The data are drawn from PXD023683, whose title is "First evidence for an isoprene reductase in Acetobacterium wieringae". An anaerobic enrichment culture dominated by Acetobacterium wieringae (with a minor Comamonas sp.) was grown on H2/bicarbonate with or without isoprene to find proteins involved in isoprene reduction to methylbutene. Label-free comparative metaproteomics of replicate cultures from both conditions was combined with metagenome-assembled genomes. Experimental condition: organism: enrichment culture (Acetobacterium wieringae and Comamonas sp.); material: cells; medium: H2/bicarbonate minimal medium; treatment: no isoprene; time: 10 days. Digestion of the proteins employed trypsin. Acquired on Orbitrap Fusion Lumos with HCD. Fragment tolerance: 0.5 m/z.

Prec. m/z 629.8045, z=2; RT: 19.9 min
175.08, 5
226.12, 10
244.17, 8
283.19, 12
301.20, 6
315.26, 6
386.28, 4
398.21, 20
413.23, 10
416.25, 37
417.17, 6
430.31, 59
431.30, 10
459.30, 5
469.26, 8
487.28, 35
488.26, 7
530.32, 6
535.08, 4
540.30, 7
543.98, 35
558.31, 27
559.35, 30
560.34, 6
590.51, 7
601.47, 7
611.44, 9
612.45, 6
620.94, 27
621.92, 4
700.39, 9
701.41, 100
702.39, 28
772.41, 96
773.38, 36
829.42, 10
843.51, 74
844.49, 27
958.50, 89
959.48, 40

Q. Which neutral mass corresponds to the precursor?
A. That works out to 1257.594 Da: (m/z − 1.00728) × 2.

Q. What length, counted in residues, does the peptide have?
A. The peptide has 13 residues.

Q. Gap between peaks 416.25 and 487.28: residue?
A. Gap: 71.03 | Match: alanine (A) | Residue mass: 71.04

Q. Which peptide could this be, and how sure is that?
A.
  GDKDAAAAEPASR: very high, 99%

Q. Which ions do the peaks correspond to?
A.
ion	m/z
y7	701.41
y8	772.41
y10	958.50
y9	843.51
y4	430.31
y10 iso1	959.48
b4	416.25
y8 iso1	773.38
b5	487.28
y11 2+	543.98
y5	559.35
y7 iso1	702.39
y9 iso1	844.49
b6	558.31
prec-H2O 2+	620.94
b4-H2O	398.21
b3-H2O	283.19
y4 iso1	431.30
b9	829.42
y4-NH3 or y9-H2O 2+	413.23
b7-H2O	611.44
b8	700.39
b5-H2O	469.26
y2-H2O	244.17
b5 iso1	488.26
b6-H2O	540.30
b4 iso1	417.17
b3	301.20
a6	530.32
y3-H2O	315.26
y5 iso1	560.34
a5	459.30
y1	175.08

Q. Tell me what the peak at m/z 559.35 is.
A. The ion at m/z 559.35 is y5, corresponding to the last 5 residues (EPASR), charge 1+.

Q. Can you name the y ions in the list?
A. y1, y4, y5, y7, y8, y9, y10 and y11.

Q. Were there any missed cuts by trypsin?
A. 1 altogether: after K3.